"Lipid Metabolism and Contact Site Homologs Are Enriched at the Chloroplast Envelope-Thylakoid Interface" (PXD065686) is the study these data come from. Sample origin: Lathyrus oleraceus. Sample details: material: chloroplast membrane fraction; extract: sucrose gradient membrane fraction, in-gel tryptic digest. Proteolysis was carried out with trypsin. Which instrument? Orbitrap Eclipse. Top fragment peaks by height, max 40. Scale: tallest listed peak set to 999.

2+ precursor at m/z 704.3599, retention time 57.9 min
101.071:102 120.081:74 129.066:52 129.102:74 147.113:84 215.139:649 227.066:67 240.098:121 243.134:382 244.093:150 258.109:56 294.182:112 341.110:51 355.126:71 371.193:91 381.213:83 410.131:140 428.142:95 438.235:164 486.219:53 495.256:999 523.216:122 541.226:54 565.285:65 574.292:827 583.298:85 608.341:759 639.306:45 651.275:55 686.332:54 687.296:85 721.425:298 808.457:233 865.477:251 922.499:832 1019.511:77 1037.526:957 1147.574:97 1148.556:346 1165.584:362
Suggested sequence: LEQN[Deamidated]GGSIIGGSFK [0.99]
Modifications: deamidation on N4
Formula: C61H98N16O22
Theoretical neutral mass: 1406.7042 Da
Error: +0.8 ppm
Matched intensity: 91%
Protein: Protoporphyrinogen oxidase (KIW84_064321, A0A9D5A5Z7)
Location: 246-259
Species: Pisum sativum
Precursor neutral mass: 1406.705 Da
Residues the ladder does not order: L1-E2
Peak labels: Q immonium (101.071), F immonium (120.081), y1-H2O (129.102), y1 (147.113), a2 (215.139), internal EQ-H2O (240.098), b2 (243.134), internal QN[Deamidated] (244.093), internal EQ (258.109), y2 (294.182), b3 (371.193), y3 (381.213), y4 (438.235), b4 (486.219), y5 (495.256), y12-H2O^2 (574.292), y12^2 (583.298), y6 (608.341), y13-NH3^2 (639.306), b7 (687.296), y7 (721.425), y8 (808.457), y9 (865.477), y10 (922.499), y11-H2O (1019.511), y11 (1037.526), y12-H2O (1147.574), y12-NH3 (1148.556), y12 (1165.584)